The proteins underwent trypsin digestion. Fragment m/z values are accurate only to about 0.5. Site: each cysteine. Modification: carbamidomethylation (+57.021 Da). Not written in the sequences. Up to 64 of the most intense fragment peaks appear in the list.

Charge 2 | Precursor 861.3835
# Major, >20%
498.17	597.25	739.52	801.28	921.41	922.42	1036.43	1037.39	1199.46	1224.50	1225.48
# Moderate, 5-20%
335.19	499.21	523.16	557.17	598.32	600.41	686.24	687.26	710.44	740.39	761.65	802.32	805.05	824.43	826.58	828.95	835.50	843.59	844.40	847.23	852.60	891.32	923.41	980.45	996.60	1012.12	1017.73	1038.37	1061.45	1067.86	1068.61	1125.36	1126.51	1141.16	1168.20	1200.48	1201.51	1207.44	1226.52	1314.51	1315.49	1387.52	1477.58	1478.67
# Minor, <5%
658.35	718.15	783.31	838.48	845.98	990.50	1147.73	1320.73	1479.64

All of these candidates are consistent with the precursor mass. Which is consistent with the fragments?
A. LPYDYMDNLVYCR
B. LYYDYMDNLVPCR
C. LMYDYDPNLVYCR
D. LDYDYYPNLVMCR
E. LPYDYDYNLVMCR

C
Count of matched b and y ions: 11 for A, 4 for B, 20 for C, 3 for D and 3 for E.

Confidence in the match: 0.99
Labelled peaks:
335.19 → y2
498.17 → y3
597.25 → y4
710.44 → y5
824.43 → y6
921.41 → y7
1036.43 → y8
1199.46 → y9
600.41 → y9^2+
1314.51 → y10
1477.58 → y11
739.52 → y11^2+
523.16 → b4
686.24 → b5
801.28 → b6
1125.36 → b9
1224.50 → b10
1387.52 → b11
783.31 → b6-18
1207.44 → b10-17
852.60 → p-18^2+
499.21 → y3 iso1
598.32 → y4 iso1
687.26 → b5 iso1
802.32 → b6 iso1
922.42 → y7 iso1
1037.39 → y8 iso1
1126.51 → b9 iso1
1200.48 → y9 iso1
1225.48 → b10 iso1
1315.49 → y10 iso1
1478.67 → y11 iso1